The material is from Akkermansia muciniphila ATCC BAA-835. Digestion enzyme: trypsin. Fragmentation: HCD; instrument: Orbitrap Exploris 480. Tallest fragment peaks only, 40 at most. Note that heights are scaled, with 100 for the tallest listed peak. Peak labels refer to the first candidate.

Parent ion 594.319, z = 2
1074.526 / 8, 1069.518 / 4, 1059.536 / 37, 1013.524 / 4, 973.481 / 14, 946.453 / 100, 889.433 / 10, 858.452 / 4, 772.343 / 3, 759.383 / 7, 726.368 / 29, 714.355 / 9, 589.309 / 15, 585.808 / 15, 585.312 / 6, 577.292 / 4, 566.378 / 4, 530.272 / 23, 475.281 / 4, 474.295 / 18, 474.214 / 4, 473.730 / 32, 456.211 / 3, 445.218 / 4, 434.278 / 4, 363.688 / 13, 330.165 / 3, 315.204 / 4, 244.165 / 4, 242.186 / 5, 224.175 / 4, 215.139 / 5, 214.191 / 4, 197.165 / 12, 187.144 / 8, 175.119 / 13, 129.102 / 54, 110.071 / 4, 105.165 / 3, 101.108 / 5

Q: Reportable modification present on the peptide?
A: None.

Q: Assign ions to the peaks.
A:
175.119: y1 +R
589.309: y4 +DWI
726.368: y5 +H
363.688: y5^2+
889.433: y6 +Y
445.218: y6^2+
946.453: y7 +G
473.730: y7^2+
1059.536: y8 +I
530.272: y8^2+
242.186: b2 +KI
714.355: b6
1013.524: b8 +WI
224.175: b2-H2O
101.108: a1
214.191: a2
585.312: precursor-H2O^2+
585.808: precursor-NH3^2+
110.071: imm. H

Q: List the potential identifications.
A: KIGYHDWIR
Assignment confidence: 99%

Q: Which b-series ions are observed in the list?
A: b2, b6 and b8.

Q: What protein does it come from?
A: DNA-directed RNA polymerase subunit beta' (rpoC, B2UQY1), residues 552 to 560.

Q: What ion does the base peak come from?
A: m/z 946.453 is due to y7, that is, the last 7 residues (GYHDWIR), charge 1+.

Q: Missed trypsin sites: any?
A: Yes; the enzyme missed 1, after K1.